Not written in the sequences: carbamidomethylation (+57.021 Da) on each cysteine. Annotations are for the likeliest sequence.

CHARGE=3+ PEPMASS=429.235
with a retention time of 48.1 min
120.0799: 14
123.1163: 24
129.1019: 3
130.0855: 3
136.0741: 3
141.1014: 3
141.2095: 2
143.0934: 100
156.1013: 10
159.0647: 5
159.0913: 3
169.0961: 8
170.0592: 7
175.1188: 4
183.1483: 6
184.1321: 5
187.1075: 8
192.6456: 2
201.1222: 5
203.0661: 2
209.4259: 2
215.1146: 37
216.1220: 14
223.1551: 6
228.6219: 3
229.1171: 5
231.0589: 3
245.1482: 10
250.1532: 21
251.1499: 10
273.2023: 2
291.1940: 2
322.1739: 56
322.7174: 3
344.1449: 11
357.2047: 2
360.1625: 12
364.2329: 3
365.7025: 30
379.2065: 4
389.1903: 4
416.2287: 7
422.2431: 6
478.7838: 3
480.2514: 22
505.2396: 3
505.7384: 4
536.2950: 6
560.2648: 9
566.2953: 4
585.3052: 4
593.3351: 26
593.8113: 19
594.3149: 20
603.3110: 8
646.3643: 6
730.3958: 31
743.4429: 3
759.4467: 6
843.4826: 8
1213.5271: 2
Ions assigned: 175.1188 y1 | 379.2065 y3 | 480.2514 y4 | 593.3351 y5 | 730.3958 y6 | 365.7025 y6 2+ | 843.4826 y7 | 422.2431 y7 2+ | 478.7838 y8 2+ | 536.2950 y9 2+ | 593.8113 y10 2+ | 215.1146 y2-NH3 | 585.3052 y10-NH3 2+ | 187.1075 a2 | 344.1449 int DDL | 364.2329 int LLH | 120.0799 Imm-F | 594.3149 y10 2+ iso1
Top candidate: VDDLLHITFGR
Conf.: 99%
Other possibilities: none in contention
Formula: C58H92N16O17; Explained intensity: 39%; Backbone bonds with an ion: 9 of 10; Source protein: Cell division control protein 45 homolog (evl-18, Q7JMR0); Location: 266-276; Neutral mass: 1284.683 Da; Order not shown by the fragments: F9-G10

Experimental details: Material from Caenorhabditis elegans was analysed. The sample: material: embryos; treatment: heat stress (26 °C); extract: GFP-Trap immunoprecipitation. Peptides were produced with trypsin as the protease. The peptide ions were fragmented by HCD; the mass spectrometer was Orbitrap Exploris 480.